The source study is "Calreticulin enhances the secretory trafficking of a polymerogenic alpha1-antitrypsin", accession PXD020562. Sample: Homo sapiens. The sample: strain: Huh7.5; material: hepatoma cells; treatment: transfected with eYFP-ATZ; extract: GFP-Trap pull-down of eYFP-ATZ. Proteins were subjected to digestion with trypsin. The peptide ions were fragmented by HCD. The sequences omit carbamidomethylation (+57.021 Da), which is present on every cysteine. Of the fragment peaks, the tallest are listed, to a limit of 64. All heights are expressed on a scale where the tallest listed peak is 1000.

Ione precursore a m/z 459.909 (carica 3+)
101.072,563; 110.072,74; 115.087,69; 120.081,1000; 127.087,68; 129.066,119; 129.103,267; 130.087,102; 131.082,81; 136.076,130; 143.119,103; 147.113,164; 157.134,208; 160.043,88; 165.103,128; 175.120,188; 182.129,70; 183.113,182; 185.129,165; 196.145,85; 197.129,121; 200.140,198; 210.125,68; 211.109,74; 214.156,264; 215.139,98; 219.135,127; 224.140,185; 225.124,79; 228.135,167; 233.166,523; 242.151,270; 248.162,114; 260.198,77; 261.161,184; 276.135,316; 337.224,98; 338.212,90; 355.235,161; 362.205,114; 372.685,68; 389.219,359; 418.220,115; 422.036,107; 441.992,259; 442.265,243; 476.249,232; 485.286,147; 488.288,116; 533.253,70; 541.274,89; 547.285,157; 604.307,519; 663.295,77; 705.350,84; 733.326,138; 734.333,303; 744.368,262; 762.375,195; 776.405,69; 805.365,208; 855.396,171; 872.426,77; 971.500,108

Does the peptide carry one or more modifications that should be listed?
No, nothing to report.

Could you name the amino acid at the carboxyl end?
K, lysine.

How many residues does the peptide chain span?
Residue count: 13.

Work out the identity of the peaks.
120.08 (imm. F); 101.07 (imm. Q); 233.17 (a2); 604.31 (y6); 389.22 (b3); 129.10 (y1-H2O); 744.37 (y8-H2O); 476.25 (y4); 762.38 (y8); 261.16 (b2); 147.11 (y1); 547.29 (y5); 488.29 (b4); 248.16 (y2); 362.21 (y3); 971.50 (y10-H2O); 130.09 (y1-NH3); 705.35 (y7); 872.43 (y9-H2O); 372.69 (y8-H2O++)

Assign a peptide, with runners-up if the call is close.
LFQVQGTGANNTK, firm, 99%

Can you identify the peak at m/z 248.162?
The peak at m/z 248.162 belongs to y2, i.e. the last 2 residues (TK), charge 1+.

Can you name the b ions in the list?
b2, b3 and b4.

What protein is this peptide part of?
Villin-1 (VIL1, P09327), residues 517 to 529.

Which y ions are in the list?
y1, y2, y3, y4, y5, y6, y7 and y8.